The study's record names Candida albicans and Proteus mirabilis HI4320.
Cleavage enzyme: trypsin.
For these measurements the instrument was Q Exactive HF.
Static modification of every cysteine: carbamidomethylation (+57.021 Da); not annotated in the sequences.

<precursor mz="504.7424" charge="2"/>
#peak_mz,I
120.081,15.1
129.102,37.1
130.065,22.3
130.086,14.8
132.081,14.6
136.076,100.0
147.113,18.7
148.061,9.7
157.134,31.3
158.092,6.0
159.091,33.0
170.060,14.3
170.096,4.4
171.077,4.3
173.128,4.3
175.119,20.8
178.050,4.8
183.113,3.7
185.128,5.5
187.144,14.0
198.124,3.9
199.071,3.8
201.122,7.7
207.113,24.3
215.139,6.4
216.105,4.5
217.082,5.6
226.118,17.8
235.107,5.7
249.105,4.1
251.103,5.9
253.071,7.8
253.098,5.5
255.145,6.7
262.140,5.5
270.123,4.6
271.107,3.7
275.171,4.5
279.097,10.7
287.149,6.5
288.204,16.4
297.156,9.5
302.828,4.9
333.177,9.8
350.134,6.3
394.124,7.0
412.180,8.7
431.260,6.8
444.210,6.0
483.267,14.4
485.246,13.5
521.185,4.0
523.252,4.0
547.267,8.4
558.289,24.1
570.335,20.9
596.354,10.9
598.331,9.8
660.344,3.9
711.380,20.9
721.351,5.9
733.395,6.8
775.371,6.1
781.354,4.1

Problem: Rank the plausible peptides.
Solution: WTYPQADK (prob. 0.99)

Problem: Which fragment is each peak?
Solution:
imm(Y)	136.08
y1-H2O	129.10
imm(W)	159.09
y5	558.29
y1	147.11
y1-NH3	130.09
y3	333.18
int. PQA	297.16
int. PQAD	412.18
y4-NH3	444.21
y6	721.35
y2	262.14
b2-H2O	270.12

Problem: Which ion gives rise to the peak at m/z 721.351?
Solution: The ion y6 gives the peak at m/z 721.351; it corresponds to the last 6 residues (YPQADK), charge 1+.

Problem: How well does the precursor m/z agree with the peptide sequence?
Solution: That is an error of -1.0 ppm, since the calculated m/z is 504.7429.

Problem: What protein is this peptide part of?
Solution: Phosphatidylserine decarboxylase proenzyme (psd, B4F1Z5, Proteus mirabilis), residues 227 to 234.

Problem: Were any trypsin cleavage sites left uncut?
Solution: It has none.